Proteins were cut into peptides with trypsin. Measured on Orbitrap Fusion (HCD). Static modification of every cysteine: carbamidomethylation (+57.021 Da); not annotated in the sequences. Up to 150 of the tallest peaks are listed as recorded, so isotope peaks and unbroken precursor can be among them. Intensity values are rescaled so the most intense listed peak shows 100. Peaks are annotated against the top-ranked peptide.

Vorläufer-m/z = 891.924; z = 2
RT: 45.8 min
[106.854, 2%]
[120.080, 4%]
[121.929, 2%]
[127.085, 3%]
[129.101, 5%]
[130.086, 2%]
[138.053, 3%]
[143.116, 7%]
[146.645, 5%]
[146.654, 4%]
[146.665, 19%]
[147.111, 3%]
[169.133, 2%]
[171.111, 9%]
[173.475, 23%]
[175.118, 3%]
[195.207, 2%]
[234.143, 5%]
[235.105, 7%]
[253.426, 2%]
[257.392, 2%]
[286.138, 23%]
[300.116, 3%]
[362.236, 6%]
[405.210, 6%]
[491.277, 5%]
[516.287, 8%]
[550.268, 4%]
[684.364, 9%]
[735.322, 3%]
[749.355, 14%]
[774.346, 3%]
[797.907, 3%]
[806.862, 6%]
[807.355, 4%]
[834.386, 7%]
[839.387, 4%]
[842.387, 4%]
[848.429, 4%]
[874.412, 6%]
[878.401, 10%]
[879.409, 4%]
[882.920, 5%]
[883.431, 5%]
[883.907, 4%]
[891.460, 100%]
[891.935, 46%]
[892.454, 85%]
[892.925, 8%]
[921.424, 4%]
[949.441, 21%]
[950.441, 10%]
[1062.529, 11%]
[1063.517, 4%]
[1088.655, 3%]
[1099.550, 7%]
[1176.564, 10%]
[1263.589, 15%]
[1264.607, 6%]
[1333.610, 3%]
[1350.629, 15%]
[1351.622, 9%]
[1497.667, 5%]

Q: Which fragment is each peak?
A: 147.111 is y1, 234.143 is y2, 362.236 is y3, 491.277 is y4, 749.355 is y6, 878.401 is y7, 949.441 is y8, 1062.529 is y9, 1176.564 is y10, 1263.589 is y11, 1350.629 is y12, 806.862 is y14^2+, 842.387 is y15^2+, 171.111 is b2, 286.138 is b3, 834.386 is b8, 129.101 is y1-H2O, 130.086 is y1-NH3, 1333.610 is y12-NH3, 143.116 is a2, 882.920 is prec-H2O^2+, 235.105 is int FS, 120.080 is immonium F, 879.409 is y7 M+1, 950.441 is y8 M+1, 1351.622 is y12 M+1

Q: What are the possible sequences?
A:
- VADFSSNLAEEEEKSK (99%)

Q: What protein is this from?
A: Myosin-11-like isoform X1 (ROHU_015601, A0A498NNZ3), residues 884 to 899.